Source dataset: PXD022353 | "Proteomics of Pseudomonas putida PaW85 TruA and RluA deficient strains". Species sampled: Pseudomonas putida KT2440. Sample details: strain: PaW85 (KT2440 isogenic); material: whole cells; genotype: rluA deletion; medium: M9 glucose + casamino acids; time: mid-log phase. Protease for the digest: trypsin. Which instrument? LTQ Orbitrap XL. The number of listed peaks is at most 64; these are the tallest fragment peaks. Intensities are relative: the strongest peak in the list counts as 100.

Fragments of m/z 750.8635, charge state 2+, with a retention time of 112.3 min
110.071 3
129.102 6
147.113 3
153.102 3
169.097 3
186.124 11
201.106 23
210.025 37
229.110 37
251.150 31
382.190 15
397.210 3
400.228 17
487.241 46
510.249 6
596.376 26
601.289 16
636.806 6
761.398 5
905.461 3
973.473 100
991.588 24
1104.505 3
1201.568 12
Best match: LDAPMPDC[+57.0215]AGVGAVK - very likely, 90%
Precursor mass error: +0.8 ppm; Intensity explained: 45%; Source protein: DUF1513 domain-containing protein (PP_0908, Q88PE2); Position in protein: 310-324; Organism: Pseudomonas putida; Precursor neutral mass: 1499.712 Da; Order not fixed by the main ion series: L1-D2, P6-D7, C8-V14
Ion assignments: 129.102 [y1-18], 147.113 [y1], 169.097 [internal-AP], 397.210 [b4], 487.241 [y10^2], 601.289 [y12^2], 636.806 [y13^2], 761.398 [y8], 973.473 [y10], 1201.568 [y12]